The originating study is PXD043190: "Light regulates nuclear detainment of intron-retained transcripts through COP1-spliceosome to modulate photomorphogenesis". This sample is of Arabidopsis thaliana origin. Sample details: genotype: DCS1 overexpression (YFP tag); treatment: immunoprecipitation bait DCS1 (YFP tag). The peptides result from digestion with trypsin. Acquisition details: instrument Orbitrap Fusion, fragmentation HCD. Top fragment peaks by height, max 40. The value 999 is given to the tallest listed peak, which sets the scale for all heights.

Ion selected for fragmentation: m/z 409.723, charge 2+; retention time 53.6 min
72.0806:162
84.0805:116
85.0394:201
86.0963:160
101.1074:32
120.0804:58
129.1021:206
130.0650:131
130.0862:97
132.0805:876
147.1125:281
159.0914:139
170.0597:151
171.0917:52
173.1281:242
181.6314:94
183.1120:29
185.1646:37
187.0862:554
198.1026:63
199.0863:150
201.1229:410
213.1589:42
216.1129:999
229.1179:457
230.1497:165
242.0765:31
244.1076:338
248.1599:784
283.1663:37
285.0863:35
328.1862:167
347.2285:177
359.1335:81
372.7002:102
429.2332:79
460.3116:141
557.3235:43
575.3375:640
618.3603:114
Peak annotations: 147.1125 = y1, 248.1599 = y2, 347.2285 = y3, 460.3116 = y4, 575.3375 = y5, 244.1076 = b2, 359.1335 = b3, 129.1021 = y1-H2O, 130.0862 = y1-NH3, 230.1497 = y2-H2O, 557.3235 = y5-H2O, 372.7002 = y6-NH3(2+), 216.1129 = a2, 173.1281 = int(VT-CO), 183.1120 = int(VT-H2O), 185.1646 = int(LV-CO), 201.1229 = int(VT), 213.1589 = int(LV), 229.1179 = int(DL), 328.1862 = int(DLV), 429.2332 = int(DLVT), 72.0806 = V immonium, 84.0805 = K-NH3 immonium, 86.0963 = L/I immonium, 101.1074 = K immonium, 159.0914 = W immonium
Proposed peptide: GWDLVTK
Estimated probability: 98%
Other contenders: nothing close
Chemical formula: C38H59N9O11
Share of listed intensity explained: 71%
Backbone bonds with an ion: 5 of 6
Residues the ladder does not order: G1-W2